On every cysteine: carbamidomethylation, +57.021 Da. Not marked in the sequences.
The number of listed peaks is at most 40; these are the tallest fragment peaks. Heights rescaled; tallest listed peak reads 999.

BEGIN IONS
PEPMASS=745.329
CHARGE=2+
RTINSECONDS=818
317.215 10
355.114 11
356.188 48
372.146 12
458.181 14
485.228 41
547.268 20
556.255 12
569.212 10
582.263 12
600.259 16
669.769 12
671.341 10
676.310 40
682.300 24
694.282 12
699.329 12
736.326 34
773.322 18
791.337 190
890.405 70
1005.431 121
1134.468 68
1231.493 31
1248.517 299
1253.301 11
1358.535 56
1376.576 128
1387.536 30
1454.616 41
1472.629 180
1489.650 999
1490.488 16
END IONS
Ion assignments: 317.215 y3, 356.188 b3, 372.146 internal QNE, 485.228 b4, 547.268 y5, 600.259 b5, 676.310 y6, 682.300 b6-17, 699.329 b6, 736.326 p-18^2, 773.322 y7-18, 791.337 y7, 890.405 y8, 1005.431 y9, 1134.468 y10, 1231.493 y11-17, 1248.517 y11, 1376.576 y12, 1489.650 p
Interpretation: LQNEDVDEDDAVK - 0.99
Chemical formula: C60H96N16O28 | Theoretical neutral mass: 1488.6580 Da | Explained intensity: 84% | Bonds covered: 9 of 12 | From protein: DUF7721 domain-containing protein (PDIGIT_LOCUS1801, A0A9W4U2K2) | Position in protein: 230-242

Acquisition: The biological source of the sample is Periconia digitata. The sample: strain: Y3 (CNCM I-4278); material: mycelium. Peptides were generated by digestion with trypsin. Acquisition was done on timsTOF Pro.